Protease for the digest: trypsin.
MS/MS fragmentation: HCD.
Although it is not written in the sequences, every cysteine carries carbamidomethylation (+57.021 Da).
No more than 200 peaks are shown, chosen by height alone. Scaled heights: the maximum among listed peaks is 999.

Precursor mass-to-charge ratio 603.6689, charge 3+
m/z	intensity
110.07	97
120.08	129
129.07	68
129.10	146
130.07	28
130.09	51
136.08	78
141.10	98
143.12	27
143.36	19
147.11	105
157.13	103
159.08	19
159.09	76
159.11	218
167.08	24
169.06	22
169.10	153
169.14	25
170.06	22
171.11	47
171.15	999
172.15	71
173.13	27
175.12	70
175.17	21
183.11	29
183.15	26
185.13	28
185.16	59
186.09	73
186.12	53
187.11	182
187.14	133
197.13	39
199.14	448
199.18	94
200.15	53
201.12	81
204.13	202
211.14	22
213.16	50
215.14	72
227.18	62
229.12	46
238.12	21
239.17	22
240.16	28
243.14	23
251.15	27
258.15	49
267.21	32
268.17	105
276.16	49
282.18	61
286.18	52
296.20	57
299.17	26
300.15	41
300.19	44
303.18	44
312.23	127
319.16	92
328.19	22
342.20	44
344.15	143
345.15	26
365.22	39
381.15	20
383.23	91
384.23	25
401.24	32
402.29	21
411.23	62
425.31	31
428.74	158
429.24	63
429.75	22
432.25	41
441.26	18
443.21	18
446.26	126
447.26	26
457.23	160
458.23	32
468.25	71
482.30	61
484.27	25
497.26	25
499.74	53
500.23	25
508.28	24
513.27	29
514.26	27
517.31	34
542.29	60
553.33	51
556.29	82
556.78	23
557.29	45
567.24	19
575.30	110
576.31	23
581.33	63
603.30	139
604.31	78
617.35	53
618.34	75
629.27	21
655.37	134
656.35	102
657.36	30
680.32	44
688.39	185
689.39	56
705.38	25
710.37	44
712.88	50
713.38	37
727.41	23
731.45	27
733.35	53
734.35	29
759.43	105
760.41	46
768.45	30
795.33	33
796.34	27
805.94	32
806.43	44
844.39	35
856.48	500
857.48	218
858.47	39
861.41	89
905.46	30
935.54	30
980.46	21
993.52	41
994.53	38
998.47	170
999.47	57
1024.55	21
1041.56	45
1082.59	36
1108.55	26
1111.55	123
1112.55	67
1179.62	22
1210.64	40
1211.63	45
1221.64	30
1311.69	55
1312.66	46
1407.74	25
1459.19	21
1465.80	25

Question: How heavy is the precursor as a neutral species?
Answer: Mass (neutral) 1807.985 Da, computed as (m/z − 1.00728) × 3.

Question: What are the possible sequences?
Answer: VVILDDLGQPALEGIEK - 99%

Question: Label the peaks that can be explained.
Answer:
ion	m/z
y1-H2O+	129.10
y2-NH3++	130.07
y1-NH3+	130.09
y1+	147.11
a2+	171.15
a2+ 13C	172.15
b2+	199.14
b2+ 13C	200.15
y2-H2O+	258.15
y2+	276.16
internal PAL	282.18
internal LGQ	299.17
internal LEG	300.15
b3+	312.23
internal ILD	342.20
internal LDD	344.15
internal LDD 13C	345.15
internal PALE	411.23
b4+	425.31
y8++	428.74
y8++ 13C	429.24
y8++ 13C2	429.75
y4+	446.26
internal ILDD	457.23
internal ILDD 13C	458.23
internal PALEG	468.25
y5+	575.30
y5+ 13C	576.31
internal PALEGI	581.33
b6+	655.37
y6+	688.39
y6+ 13C	689.39
y7+	759.43
b7+	768.45
y15++	805.94
y15++ 13C	806.43
y8+	856.48
y8+ 13C	857.48
y10+	1041.56